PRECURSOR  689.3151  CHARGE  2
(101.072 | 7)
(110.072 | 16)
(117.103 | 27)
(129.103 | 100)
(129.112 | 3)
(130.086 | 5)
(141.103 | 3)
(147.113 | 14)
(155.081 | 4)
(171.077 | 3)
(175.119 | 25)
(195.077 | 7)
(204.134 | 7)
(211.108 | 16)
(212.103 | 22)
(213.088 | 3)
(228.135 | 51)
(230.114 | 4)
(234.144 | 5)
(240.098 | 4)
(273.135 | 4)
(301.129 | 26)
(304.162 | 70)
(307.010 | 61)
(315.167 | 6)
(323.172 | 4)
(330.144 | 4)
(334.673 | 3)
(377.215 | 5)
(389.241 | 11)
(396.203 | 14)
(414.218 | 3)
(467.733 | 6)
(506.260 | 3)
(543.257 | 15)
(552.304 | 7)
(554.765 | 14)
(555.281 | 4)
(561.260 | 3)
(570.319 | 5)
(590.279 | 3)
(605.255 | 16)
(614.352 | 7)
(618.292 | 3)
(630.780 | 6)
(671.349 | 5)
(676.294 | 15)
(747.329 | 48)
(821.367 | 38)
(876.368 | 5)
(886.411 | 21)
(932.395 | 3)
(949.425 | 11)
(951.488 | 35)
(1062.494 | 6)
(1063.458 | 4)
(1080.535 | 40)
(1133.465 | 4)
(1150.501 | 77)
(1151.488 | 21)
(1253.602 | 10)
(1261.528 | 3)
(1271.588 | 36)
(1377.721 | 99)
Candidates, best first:
1. VQSNQGEEETTR - 0.99
Elemental formula: C53H88N18O25 | Cleavages seen: 7 of 11 | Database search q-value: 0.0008 | From protein: Thioredoxin-like protein 1 (Txnl1, Q8CDN6) | Species: Mus musculus | Cleavage: one end was not made by the enzyme | Residues the ladder does not order: V1-Q2, G6-E8
Assignments: 175.119 [y1], 377.215 [y3], 506.260 [y4], 821.367 [y7], 949.425 [y8], 1063.458 [y9], 1150.501 [y10], 228.135 [b2], 315.167 [b3], 932.395 [y8-NH3], 1133.465 [y10-NH3], 1261.528 [y11-NH3], 630.780 [y11-H2O++], 211.108 [b2-NH3], 330.144 [internal QSN], 101.072 [imm. Q]

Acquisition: The biological material was derived from Mus musculus. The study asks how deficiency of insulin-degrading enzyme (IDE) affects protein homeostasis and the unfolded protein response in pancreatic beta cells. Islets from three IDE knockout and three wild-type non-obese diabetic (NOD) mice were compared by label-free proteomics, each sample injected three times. Conditions of this sample: strain: NOD; material: pancreatic islets. The proteins were cleaved with trypsin. Spectra were acquired on timsTOF. Charge deconvolution was applied to those fragments whose charge was readable.